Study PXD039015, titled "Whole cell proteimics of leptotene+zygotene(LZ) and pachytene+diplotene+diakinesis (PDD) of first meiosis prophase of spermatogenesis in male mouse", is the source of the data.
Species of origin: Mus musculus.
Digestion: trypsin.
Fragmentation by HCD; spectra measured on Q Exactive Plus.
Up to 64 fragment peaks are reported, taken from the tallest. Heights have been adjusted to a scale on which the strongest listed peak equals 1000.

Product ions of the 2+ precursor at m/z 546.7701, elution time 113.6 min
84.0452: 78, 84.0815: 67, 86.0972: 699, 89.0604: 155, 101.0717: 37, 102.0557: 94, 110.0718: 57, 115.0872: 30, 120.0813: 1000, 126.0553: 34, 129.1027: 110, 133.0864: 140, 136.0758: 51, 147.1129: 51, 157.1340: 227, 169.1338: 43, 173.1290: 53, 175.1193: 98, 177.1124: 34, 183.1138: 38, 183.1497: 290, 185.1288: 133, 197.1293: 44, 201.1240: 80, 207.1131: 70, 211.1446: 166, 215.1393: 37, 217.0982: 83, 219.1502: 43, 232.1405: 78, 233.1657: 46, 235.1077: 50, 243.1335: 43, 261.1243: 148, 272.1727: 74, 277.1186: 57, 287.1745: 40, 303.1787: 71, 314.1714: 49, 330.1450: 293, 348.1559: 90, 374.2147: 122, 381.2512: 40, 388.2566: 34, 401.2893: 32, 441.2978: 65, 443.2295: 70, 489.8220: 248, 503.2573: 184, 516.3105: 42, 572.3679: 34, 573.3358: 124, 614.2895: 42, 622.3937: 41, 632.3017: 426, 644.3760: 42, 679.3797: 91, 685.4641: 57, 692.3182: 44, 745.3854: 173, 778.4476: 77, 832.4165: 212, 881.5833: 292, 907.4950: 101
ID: (+42.01)-AFSLEEAAGR - 99%
PTMs: acetylation on the N-terminus
Elemental formula: C47H73N13O17
Intensity explained: 56%
Cleavages seen: 8 of 9
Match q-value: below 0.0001
Taxon: Mus musculus
Measured neutral mass: 1091.526 Da
Order not fixed by the main ion series: A1-F2
Peaks accounted for: 175.1193: y1 | 232.1405: y2 | 303.1787: y3 | 374.2147: y4 | 503.2573: y5 | 632.3017: y6 | 745.3854: y7 | 832.4165: y8 | 261.1243: b2 | 348.1559: b3 | 614.2895: y6-H2O | 330.1450: b3-H2O | 443.2295: b4-H2O | 173.1290: int SL-CO | 183.1138: int SL-H2O | 201.1240: int SL | 207.1131: int FS-CO | 215.1393: int LE-CO | 217.0982: int FS-H2O | 235.1077: int FS | 243.1335: int LE | 84.0452: imm(E-H2O) | 86.0972: imm(L/I) | 102.0557: imm(E) | 120.0813: imm(F)